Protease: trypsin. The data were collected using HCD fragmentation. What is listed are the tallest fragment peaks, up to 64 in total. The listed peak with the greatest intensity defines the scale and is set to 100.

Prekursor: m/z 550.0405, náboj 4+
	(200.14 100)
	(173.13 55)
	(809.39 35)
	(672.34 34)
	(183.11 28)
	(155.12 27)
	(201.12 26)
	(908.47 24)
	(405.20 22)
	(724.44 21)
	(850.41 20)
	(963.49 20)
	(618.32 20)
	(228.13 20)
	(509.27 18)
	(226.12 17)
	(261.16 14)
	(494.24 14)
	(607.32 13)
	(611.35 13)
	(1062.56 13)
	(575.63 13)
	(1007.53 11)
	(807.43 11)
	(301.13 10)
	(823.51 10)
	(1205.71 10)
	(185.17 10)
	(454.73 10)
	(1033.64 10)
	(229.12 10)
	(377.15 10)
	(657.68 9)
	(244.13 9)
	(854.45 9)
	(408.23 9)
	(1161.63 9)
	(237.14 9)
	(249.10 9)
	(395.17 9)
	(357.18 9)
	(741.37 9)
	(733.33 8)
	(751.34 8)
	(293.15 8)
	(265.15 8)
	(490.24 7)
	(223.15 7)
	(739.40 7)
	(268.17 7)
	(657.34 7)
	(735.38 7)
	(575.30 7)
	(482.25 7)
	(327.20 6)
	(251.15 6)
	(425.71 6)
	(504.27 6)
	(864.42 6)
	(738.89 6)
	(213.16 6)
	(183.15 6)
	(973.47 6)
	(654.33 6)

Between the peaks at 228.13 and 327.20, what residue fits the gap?
The interval measures 99.07 and matches valine (V), residue mass 99.07.

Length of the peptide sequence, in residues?
Peptide length = 18 residues.

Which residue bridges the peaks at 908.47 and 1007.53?
gap=99.06; residue=valine (V); residue mass=99.07

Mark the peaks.
261.16 (y2 +NK) | 408.23 (y3 +F) | 509.27 (y4 +T) | 672.34 (y5 +Y) | 809.39 (y6 +H) | 405.20 (y6++) | 908.47 (y7 +V) | 454.73 (y7++) | 1007.53 (y8 +V) | 504.27 (y8++) | 618.32 (y10++ +DI) | 738.89 (y12++ +IQ) | 807.43 (y13++ +H) | 657.34 (y16+++ +VEQ) | 228.13 (b2 +NL) | 327.20 (b3 +V) | 244.13 (y2-NH3) | 654.33 (y5-H2O) | 200.14 (a2) | 185.17 (int. LV-CO) | 201.12 (int. VE-CO) | 213.16 (int. LV) | 223.15 (int. HI-CO) | 229.12 (int. VE) | 237.14 (int. VH) | 251.15 (int. HI) | 301.13 (int. HY) | 357.18 (int. VEQ) | 494.24 (int. VEQH) | 657.68 (y16+++ iso1) | 739.40 (y12++ iso1)

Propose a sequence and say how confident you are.
NLVEQHIQDIVVHYTFNK
Certainty: 99%

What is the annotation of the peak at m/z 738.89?
The ion y12++ gives the peak at m/z 738.89; it corresponds to the last 12 residues (IQDIVVHYTFNK), charge 2+.